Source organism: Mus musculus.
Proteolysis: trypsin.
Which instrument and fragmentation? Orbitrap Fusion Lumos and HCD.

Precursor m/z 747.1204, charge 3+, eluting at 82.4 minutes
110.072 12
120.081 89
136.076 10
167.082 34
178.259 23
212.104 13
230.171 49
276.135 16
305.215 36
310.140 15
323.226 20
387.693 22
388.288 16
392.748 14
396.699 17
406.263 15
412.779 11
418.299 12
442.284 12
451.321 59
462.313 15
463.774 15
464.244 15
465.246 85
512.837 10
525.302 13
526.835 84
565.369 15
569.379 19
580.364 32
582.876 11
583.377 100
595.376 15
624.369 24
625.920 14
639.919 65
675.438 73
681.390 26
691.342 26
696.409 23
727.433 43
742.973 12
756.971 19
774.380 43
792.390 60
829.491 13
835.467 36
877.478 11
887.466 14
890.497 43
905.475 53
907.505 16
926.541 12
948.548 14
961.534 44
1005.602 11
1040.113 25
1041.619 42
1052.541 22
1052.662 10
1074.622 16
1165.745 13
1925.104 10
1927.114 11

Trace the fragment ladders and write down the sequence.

The 3+ precursor at m/z 747.1204 corresponds to a neutral mass of 2238.339 Da.

y ladder, read from the C-terminal end, beginning with water plus a proton (19.018):
y1 451.321: +432.303 = K(+304.21)
y2 580.364: +129.043 = E
y3 727.433: +147.069 = F
y4 890.497: +163.064 = Y
y5 961.534: +71.037 = A
y6 1074.622: +113.088 = L/I
Interval from the last y ion to the full peptide (MH+): 1164.72 = an unread stretch

For the b series, read from the N-terminus and start from a proton (1.007):
b ion 1052.662: +1051.655 = an unread stretch
b ion 1165.745: +113.083 = L/I

Sequence with mass gaps: <1051.655>LLAYFEK[+304.2071]. Read L as L or I.

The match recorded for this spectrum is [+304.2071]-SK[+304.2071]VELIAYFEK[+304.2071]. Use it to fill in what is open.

- [+304.2071]-SK[+304.2071]VE: calculated 1051.652, observed 1051.655
Peptide mass: 2238.345 Da (calculated).

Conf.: 99%
Matched peaks: 451.321: y(1), 580.364: y(2), 727.433: y(3), 890.497: y(4), 961.534: y(5), 1074.622: y(6), 412.779: b(2)^2+, 462.313: b(3)^2+, 1052.662: b(4), 526.835: b(4)^2+, 1165.745: b(5), 583.377: b(5)^2+, 639.919: b(6)^2+, 675.438: b(7)^2+, 756.971: b(8)^2+, 120.081: imm. F, 136.076: imm. Y, 305.215: cleaved tag